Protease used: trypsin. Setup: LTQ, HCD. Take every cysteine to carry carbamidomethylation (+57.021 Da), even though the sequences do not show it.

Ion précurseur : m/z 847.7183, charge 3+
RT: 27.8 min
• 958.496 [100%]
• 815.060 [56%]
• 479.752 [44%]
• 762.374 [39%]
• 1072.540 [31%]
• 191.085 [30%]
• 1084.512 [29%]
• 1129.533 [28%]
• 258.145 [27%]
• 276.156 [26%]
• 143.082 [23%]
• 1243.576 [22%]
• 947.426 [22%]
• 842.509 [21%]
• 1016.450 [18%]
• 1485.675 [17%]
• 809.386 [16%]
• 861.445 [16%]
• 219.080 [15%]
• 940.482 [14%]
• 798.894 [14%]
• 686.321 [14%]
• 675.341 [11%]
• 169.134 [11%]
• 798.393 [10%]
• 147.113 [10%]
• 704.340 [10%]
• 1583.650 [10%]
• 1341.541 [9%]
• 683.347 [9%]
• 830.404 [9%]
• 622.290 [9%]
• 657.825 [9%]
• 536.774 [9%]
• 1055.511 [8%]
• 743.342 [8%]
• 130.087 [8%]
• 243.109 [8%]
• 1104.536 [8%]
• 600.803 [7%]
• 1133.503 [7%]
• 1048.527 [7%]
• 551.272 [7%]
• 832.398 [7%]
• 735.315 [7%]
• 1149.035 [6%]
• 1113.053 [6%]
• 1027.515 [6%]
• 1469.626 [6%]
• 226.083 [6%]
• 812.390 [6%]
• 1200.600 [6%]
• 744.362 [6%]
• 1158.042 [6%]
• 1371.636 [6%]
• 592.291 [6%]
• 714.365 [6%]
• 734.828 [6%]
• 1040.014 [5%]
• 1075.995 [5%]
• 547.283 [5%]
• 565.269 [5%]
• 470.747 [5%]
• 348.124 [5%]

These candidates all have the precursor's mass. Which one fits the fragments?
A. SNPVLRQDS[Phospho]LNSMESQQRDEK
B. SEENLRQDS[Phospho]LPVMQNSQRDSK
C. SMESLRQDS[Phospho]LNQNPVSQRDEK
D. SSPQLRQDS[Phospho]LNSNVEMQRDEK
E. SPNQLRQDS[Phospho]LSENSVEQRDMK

Candidate C: SMESLRQDS[Phospho]LNQNPVSQRDEK. A count of matched b and y ions gives 6 for A, 1 for B, 24 for C, 6 for D and 1 for E.

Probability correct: 99%
Annotation:
y8+: 958.50
precursor-H3PO4+++: 815.06
y8++: 479.75
y6+: 762.37
y9+: 1072.54
a2+: 191.09
b19-H3PO4++: 1084.51
b10-H3PO4+: 1129.53
y2-H2O+: 258.15
y2+: 276.16
b11-H3PO4+: 1243.58
b8+: 947.43
b9-H3PO4+: 1016.45
b13-H3PO4+: 1485.68
y7+: 861.45
b2+: 219.08
y8-H2O+: 940.48
y5+: 675.34
y1+: 147.11
b6+: 704.34
b13+: 1583.65
b11+: 1341.54
PVSQRD internal: 683.35
b11-H3PO4++: 622.29
y11++: 657.83
y9++: 536.77
y9-NH3+: 1055.51
b13-H3PO4++: 743.34
y1-NH3+: 130.09
NQ internal: 243.11
y10++: 600.80
b19++: 1133.50
y18-H3PO4++: 1048.53
b7+: 832.40
b12++: 735.32
b20-H3PO4++: 1149.04
y19-H3PO4++: 1113.05
y10+: 1200.60
y6-H2O+: 744.36
b12-H3PO4+: 1371.64
y10-NH3++: 592.29
y12++: 714.37
b18++: 1076.00
y4+: 547.28
b10-H3PO4++: 565.27
y8-H2O++: 470.75
b3+: 348.12